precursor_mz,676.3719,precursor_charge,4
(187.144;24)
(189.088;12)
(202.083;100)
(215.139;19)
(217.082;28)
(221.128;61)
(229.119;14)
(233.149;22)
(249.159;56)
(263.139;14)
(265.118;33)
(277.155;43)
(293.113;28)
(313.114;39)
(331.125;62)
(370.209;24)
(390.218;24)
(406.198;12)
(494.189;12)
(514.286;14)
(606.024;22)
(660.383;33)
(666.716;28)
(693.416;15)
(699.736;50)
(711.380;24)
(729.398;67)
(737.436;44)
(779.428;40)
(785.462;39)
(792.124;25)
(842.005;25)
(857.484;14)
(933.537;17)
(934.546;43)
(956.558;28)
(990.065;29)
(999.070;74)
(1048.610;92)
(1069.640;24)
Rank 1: NSEYLVENALHLHLIVKPVYHTL
Estimated confidence: secure, 99%
Close rivals: none
PTMs: none; Calculated monoisotopic mass: 2701.4592 Da; Precursor error: -0.3 ppm; Explained intensity: 74%; Backbone bonds with an ion: 15 of 22; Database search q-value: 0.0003; Taxon: Mus musculus; Observed mass: 2701.458 Da
Ion assignments: y2+ 233.149; y3+ 370.209; y6+ 729.398; y7+ 857.484; y8+ 956.558; y9+ 1069.640; y11++ 660.383; y13++ 785.462; y14++ 842.005; y16++ 934.546; y17++ 999.070; y18++ 1048.610; b2+ 202.083; b3+ 331.125; b4+ 494.189; y2-H2O+ 215.139; y6-H2O+ 711.380; y17-H2O++ 990.065; b3-H2O+ 313.114; internal SE-CO 189.088; internal SE 217.082; internal VE 229.119; internal YL-CO 249.159; internal VY 263.139; internal EY-CO 265.118; internal YL 277.155; internal EY 293.113; internal EYL 406.198

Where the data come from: The sample originates from Mus musculus. Sample details: material: brain. The digesting enzyme was trypsin. The measurements were made on Q Exactive.